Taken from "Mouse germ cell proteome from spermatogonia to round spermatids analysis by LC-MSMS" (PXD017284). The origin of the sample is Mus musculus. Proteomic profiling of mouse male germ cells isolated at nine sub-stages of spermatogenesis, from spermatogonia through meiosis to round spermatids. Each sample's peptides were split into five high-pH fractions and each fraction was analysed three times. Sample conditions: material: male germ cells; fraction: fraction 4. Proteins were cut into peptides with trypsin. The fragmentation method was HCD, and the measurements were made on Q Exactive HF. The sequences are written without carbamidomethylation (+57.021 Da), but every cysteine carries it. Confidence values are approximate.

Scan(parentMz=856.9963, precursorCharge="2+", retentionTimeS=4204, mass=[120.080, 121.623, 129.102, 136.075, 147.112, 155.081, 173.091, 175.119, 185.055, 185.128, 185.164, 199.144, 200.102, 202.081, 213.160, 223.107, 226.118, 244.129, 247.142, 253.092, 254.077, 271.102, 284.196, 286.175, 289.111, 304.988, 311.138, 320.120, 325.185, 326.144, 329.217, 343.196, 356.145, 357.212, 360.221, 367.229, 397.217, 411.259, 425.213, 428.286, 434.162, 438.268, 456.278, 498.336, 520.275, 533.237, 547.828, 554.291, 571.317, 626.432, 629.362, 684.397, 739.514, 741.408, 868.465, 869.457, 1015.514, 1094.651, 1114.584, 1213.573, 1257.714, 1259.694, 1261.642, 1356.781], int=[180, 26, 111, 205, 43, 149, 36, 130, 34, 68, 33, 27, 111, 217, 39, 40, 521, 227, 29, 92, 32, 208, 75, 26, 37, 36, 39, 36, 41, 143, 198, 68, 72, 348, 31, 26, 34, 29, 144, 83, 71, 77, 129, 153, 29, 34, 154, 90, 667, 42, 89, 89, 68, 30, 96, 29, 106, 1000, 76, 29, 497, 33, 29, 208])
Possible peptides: {"ATALVYPEELKPILR": 0.99}
Mods: none | Formula: C80H133N19O22 | Calculated monoisotopic mass: 1711.9873 Da | Mass error: -5.4 ppm | Explained intensity: 59% | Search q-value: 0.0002 | Protein match: Telomere-associated protein RIF1 (Rif1, Q6PR54) | Protein positions: 939-953 | Measured neutral mass: 1711.978 Da
Peak identities: y1 (175.119), y4 (498.336), y5 (626.432), y6 (739.514), y9 (1094.651), y9(2+) (547.828), y10 (1257.714), y10(2+) (629.362), y11 (1356.781), b2 (173.091), b3 (244.129), b4 (357.212), b5 (456.278), b2-H2O (155.081), b3-H2O (226.118), b5-H2O (438.268), a4 (329.217), a5 (428.286), internal-AL (185.128), internal-LV-CO (185.164), internal-LV (213.160), internal-ALV (284.196), internal-TAL (286.175), internal-PEE (356.145), imm. Y (136.075)